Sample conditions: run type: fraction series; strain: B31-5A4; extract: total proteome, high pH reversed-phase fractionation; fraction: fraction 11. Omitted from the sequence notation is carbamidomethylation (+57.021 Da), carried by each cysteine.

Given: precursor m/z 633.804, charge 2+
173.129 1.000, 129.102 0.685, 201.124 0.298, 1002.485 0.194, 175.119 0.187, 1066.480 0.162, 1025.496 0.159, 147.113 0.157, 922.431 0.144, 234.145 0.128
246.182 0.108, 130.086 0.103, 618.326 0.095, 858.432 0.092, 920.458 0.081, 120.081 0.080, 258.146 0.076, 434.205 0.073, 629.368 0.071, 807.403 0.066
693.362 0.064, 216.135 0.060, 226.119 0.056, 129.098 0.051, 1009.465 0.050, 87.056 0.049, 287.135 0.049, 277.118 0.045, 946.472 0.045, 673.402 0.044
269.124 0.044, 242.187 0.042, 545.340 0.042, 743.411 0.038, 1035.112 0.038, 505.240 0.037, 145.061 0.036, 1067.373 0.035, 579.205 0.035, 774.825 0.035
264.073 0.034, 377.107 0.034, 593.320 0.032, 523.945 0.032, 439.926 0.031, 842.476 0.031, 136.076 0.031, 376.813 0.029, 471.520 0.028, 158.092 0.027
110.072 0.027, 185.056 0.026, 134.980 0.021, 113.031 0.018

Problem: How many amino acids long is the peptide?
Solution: The peptide has 12 residues.

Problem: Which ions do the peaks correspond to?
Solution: 147.113 y1, 246.182 y2, 693.362 y6, 807.403 y7, 922.431 y8, 1009.465 y9, 505.240 y9^2, 1066.480 y10, 201.124 b2, 258.146 b3, 129.102 y1-18, 130.086 y1-17, 629.368 y6-64, 743.411 y7-64, 858.432 y8-64, 1002.485 y10-64, 173.129 a2, 145.061 int. GS, 87.056 imm N

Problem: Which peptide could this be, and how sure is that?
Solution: SLGSN[Deamidated]NSM[Oxidation]NVVK (fairly high)

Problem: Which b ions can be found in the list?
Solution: b2 and b3.

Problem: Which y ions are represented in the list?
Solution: y1, y2, y6, y7, y8, y9 and y10.

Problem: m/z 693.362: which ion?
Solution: Peak at m/z 693.362, assigned y6: the last 6 residues (SMNVVK), charge 1+.

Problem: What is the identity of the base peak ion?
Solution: The annotation at m/z 173.129 is a2, which stands for the first 2 residues (SL), charge 1+, minus CO.